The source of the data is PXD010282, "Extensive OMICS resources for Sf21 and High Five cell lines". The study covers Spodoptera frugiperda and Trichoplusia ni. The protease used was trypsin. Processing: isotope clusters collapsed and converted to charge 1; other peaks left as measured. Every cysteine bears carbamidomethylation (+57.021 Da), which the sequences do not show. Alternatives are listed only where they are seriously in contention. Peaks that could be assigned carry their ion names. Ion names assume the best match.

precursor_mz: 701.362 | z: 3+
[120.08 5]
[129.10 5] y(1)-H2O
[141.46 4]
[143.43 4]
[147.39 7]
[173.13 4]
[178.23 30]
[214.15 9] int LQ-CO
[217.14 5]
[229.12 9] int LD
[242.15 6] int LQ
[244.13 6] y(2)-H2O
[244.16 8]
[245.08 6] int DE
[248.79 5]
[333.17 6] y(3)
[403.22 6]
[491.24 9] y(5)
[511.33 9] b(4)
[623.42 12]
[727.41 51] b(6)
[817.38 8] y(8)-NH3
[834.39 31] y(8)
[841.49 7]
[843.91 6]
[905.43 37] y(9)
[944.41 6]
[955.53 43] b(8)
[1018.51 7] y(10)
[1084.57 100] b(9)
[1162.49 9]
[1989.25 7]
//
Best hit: RLLQSELDELANTQGTADK
Confidence in the match: probable
Close rivals: none found
Monoisotopic mass: 2101.0651 Da; Cleavages seen: 8 of 18; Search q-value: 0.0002; Precursor neutral mass: 2101.064 Da; Order not fixed by the main ion series: R1-Q4, S5-E6, L7-D8, N12-Q14, G15-T16, A17-K19